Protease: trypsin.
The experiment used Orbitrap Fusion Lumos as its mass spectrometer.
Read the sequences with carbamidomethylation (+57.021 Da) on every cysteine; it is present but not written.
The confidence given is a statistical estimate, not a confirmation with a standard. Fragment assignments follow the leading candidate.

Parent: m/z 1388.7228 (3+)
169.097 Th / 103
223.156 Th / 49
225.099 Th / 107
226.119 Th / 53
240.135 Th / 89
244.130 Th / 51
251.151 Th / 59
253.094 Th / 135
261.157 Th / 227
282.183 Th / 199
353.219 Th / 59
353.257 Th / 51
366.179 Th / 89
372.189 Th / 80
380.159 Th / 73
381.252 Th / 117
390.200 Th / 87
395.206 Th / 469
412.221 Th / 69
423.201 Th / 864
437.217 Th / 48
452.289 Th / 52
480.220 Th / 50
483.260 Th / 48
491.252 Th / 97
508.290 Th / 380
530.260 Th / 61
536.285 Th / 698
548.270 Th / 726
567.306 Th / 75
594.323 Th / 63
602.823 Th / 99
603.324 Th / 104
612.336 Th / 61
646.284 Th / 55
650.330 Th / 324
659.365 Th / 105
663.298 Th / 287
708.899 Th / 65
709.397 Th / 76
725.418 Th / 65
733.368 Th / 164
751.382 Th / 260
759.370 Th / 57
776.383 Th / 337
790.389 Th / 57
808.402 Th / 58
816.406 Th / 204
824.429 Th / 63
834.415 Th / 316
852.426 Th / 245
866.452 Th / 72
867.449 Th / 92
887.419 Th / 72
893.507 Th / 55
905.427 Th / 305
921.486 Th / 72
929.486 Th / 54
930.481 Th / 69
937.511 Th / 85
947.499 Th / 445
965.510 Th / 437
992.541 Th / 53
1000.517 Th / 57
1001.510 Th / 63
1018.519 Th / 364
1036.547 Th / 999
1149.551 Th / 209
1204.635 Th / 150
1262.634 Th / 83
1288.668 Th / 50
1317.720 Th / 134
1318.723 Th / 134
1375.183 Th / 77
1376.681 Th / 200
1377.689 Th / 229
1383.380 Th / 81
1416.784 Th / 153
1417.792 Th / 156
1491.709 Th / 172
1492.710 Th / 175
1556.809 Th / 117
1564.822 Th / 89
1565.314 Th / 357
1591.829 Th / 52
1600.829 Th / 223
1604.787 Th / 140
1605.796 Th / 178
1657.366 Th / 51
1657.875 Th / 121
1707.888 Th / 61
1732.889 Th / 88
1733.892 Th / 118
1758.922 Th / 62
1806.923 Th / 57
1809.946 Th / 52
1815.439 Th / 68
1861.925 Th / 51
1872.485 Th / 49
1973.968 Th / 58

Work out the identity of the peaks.
m/z 169.097: internal-AP
m/z 223.156: internal-HI-CO
m/z 225.099: internal-DH-CO
m/z 240.135: internal-APA
m/z 244.130: y2-NH3
m/z 251.151: internal-HI
m/z 253.094: internal-DH
m/z 261.157: y2
m/z 282.183: internal-IAP
m/z 353.219: internal-IAPA
m/z 366.179: internal-DHI
m/z 372.189: y3-H2O
m/z 381.252: internal-PALV
m/z 390.200: y3
m/z 395.206: a4
m/z 423.201: b4
m/z 480.220: internal-DHIN
m/z 483.260: b9++
m/z 491.252: y4
m/z 508.290: a5
m/z 530.260: y5-H2O
m/z 536.285: b5
m/z 548.270: y5
m/z 567.306: b11++
m/z 602.823: b12++
m/z 603.324: b12++ M+1
m/z 650.330: b6
m/z 659.365: b13++
m/z 663.298: y6
m/z 708.899: b14++
m/z 709.397: b14++ M+1
m/z 733.368: b7-H2O
m/z 751.382: b7
m/z 776.383: y7
m/z 824.429: a8
m/z 834.415: b8-H2O
m/z 852.426: b8
m/z 887.419: y8-H2O
m/z 905.427: y8
m/z 937.511: a9
m/z 947.499: b9-H2O
m/z 965.510: b9
m/z 1018.519: y9
m/z 1036.547: b10
m/z 1149.551: y10
m/z 1204.635: b12
m/z 1262.634: y11
m/z 1317.720: b13
m/z 1318.723: b13 M+1
m/z 1376.681: y12
m/z 1377.689: y12 M+1
m/z 1416.784: b14
m/z 1417.792: b14 M+1
m/z 1491.709: y13
m/z 1492.710: y13 M+1
m/z 1564.822: y29++
m/z 1565.314: b30-NH3++
m/z 1591.829: y30-NH3++
m/z 1604.787: y14
m/z 1605.796: y14 M+1
m/z 1732.889: y15
m/z 1733.892: y15 M+1
m/z 1861.925: y16

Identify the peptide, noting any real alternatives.
  AVDHINTTIAPALVSSGLSVVEQEKLDNLMLELDGTENK [99%]

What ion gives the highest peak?
The signal at m/z 1036.547 is annotated b10: the first 10 residues (AVDHINTTIA), charge 1+.

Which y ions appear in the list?
y2, y3, y4, y5, y6, y7, y8, y9, y10, y11, y12, y13, y14, y15, y16 and y29.